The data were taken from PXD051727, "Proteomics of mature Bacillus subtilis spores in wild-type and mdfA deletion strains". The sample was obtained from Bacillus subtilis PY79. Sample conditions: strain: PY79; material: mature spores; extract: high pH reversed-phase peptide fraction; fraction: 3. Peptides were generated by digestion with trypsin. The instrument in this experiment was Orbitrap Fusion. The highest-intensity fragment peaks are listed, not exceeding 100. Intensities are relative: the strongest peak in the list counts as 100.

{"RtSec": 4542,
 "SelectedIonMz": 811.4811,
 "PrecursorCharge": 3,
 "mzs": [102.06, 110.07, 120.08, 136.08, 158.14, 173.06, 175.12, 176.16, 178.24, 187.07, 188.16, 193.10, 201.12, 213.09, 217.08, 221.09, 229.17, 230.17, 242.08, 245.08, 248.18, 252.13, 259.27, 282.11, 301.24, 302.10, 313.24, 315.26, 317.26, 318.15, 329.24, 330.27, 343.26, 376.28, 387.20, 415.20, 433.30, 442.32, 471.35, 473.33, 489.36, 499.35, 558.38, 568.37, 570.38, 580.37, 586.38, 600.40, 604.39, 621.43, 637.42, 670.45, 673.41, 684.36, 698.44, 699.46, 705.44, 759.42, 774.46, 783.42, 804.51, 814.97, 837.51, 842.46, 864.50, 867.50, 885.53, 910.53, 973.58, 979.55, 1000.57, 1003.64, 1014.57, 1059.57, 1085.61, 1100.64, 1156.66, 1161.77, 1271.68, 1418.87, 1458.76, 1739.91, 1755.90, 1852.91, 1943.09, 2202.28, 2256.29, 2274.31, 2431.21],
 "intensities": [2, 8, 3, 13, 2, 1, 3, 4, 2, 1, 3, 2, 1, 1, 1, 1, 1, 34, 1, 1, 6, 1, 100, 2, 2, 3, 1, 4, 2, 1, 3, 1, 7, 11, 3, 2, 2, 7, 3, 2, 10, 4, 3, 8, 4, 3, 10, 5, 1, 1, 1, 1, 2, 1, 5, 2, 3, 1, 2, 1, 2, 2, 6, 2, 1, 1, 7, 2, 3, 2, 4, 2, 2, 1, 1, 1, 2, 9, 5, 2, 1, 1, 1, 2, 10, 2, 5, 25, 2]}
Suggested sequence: K[TMT6plex]LEVADEAADK[TMT6plex]VTDLK[TMT6plex]
ID confidence: very likely
Modifications: a TMT 6/10/11-plex tag on K1, a TMT 6/10/11-plex tag on K11 and a TMT 6/10/11-plex tag on K16
Molecular formula: C99[13C]12H189N22[15N]3O34
Monoisotopic mass: 2431.4142 Da
Error: +3.0 ppm
Cleavages seen: 12 of 15
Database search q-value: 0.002
Protein match: Probable spore germination lipoprotein YhcN (yhcN, P54598)
Position in protein: 80-95
Precursor neutral mass: 2431.421 Da
Order taken from the database: K1-L2, A5-D6, A9-D10
Assigned peaks: 376.28 = y1 | 489.36 = y2 | 604.39 = y3 | 705.44 = y4 | 804.51 = y5 | 1161.77 = y6 | 1418.87 = y9 | 774.46 = y10 2+ | 471.35 = b2 | 600.40 = b3 | 699.46 = b4 | 885.53 = b6 | 1014.57 = b7 | 1085.61 = b8 | 1271.68 = b10 | 814.97 = b11 2+ | 864.50 = b12 2+ | 586.38 = y3-H2O | 330.27 = a1 | 102.06 = immonium E | 230.17 = whole tag